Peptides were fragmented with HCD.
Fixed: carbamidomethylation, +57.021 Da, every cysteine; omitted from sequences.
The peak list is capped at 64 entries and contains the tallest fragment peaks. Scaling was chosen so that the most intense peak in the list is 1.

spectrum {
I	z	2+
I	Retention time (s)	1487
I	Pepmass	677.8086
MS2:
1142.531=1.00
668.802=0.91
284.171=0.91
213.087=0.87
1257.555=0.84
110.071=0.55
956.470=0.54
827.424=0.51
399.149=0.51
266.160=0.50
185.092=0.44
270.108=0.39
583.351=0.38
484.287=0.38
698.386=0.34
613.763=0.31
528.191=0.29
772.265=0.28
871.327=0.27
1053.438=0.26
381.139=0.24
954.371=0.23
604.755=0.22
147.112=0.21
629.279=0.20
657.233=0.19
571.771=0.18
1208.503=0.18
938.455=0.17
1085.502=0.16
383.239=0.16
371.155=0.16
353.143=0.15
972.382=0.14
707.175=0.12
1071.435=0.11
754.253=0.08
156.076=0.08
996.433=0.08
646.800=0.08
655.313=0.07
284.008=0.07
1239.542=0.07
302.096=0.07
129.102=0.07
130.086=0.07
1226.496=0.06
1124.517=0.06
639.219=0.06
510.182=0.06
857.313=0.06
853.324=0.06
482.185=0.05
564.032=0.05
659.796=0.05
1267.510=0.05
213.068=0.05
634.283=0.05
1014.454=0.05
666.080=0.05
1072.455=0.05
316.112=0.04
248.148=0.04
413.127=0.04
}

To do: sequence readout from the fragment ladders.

The precursor has m/z 677.8086 and charge 2+, which gives a neutral mass of 1353.603 Da.

Here is the y series, read from the C-terminus and starting from water plus a proton (19.018):
y1 147.112: +128.094 = K
y2 284.171: +137.059 = H
y3 383.239: +99.068 = V
y4 484.287: +101.048 = T
y5 583.351: +99.064 = V
y6 698.386: +115.035 = D
y7 827.424: +129.038 = E
y8 956.470: +129.046 = E
y9 1085.502: +129.032 = E
y10 1142.531: +57.029 = G
y11 1257.555: +115.024 = D
The whole peptide (MH+) lies 97.05 above the last y ion, matching P

Stepping through the b ions from the N-terminus, beginning from a proton (1.007):
b2 213.087: +212.080 = a gap, perhaps D + P
b3 270.108: +57.021 = G
b4 399.149: +129.041 = E
b5 528.191: +129.042 = E
b6 657.233: +129.042 = E
b7 772.265: +115.032 = D
b8 871.327: +99.062 = V
b9 972.382: +101.055 = T
b10 1071.435: +99.053 = V
b11 1208.503: +137.068 = H
How far from the last b ion to MH+ minus water? 128.10 = K

Peptide: PDGEEEDVTVHK | calculated mass: 1353.605 Da.

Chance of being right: 0.99
Assigned peaks: y10 1142.531 | parent-18(2+) 668.802 | y2 284.171 | b2 213.087 | y11 1257.555 | Imm-H 110.071 | y8 956.470 | y7 827.424 | b4 399.149 | y2-18 266.160 | a2 185.092 | b3 270.108 | y5 583.351 | y4 484.287 | y6 698.386 | b5 528.191 | b7 772.265 | b8 871.327 | b10-18 1053.438 | b4-18 381.139 | b9-18 954.371 | b11(2+) 604.755 | y1 147.112 | y11(2+) 629.279 | b6 657.233 | y10(2+) 571.771 | b11 1208.503 | y8-18 938.455 | y9 1085.502 | y3 383.239 | a4 371.155 | b9 972.382 | b10 1071.435 | b7-18 754.253 | y11-18 1239.542 | int. DGE 302.096 | y1-18 129.102 | y1-17 130.086 | y10-18 1124.517 | b6-18 639.219 | b5-18 510.182 | b8-18 853.324 | int. GEE 316.112